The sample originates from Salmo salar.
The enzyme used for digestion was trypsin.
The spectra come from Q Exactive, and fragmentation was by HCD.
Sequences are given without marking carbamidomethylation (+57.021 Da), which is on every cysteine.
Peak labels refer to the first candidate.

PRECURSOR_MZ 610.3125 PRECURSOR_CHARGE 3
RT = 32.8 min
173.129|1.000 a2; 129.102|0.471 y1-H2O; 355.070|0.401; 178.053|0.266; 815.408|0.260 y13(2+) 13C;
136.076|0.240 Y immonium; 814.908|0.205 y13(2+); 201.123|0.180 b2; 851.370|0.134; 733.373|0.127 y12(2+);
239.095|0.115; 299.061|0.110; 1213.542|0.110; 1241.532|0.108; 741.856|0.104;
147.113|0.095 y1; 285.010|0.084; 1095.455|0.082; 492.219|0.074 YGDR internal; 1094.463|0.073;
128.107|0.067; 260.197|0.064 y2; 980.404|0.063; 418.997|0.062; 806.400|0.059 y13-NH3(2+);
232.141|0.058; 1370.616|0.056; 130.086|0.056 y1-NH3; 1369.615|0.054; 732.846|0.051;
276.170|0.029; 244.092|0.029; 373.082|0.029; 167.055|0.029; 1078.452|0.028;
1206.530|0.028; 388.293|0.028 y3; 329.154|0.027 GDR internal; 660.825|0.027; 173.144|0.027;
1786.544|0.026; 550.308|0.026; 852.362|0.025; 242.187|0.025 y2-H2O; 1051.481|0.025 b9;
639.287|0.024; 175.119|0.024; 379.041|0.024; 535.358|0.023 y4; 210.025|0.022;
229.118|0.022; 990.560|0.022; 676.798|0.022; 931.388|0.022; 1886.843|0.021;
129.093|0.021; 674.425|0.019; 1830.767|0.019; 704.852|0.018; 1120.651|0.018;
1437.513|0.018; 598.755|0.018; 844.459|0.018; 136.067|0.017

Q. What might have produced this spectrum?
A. SIYGDRFPDENFKLK (0.99)

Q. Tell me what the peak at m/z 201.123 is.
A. At m/z 201.123 the ion is b2, which denotes the first 2 residues (SI), charge 1+.

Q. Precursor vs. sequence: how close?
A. Using the theoretical m/z of 610.3125, one obtains an error of +0.1 ppm.

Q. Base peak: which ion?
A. Identity of m/z 173.129: a2 - the first 2 residues (SI), charge 1+, minus CO.